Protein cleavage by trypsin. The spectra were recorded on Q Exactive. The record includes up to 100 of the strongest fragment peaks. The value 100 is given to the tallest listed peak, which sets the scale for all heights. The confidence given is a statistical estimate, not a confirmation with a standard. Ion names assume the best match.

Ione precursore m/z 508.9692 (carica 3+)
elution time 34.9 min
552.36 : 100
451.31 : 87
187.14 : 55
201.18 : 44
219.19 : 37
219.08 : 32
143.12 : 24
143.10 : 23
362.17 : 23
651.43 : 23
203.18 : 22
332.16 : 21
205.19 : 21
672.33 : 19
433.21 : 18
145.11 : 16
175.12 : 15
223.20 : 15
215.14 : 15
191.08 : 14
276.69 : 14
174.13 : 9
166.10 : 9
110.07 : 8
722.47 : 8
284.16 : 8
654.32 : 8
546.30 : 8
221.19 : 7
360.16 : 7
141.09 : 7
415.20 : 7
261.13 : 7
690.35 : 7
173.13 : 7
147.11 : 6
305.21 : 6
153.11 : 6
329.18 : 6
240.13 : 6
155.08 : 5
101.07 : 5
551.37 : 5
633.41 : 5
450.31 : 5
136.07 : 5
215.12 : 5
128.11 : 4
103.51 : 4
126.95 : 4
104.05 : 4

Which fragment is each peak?
y1	451.31
y2	552.36
y2^2+	276.69
y3	651.43
y4	722.47
b2	215.14
b3	362.17
b4	433.21
b5	546.30
b7	690.35
y3-H2O	633.41
b4-H2O	415.20
b7-H2O	672.33
a2	187.14
internal-M(+15.99)A-CO	191.08
internal-M(+15.99)A	219.08
internal-LM(+15.99)	261.13
internal-ALGS	329.18
internal-LM(+15.99)A	332.16
imm(M)	104.05
cleaved tag	305.21

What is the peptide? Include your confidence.
- TLM(+15.99)ALGSLAVTK(+304.21): 0.99

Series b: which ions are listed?
b2, b3, b4, b5 and b7.

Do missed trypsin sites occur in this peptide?
None present.

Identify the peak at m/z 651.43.
Ion y3 is the peak at m/z 651.43: the last 3 residues (VTK), charge 1+.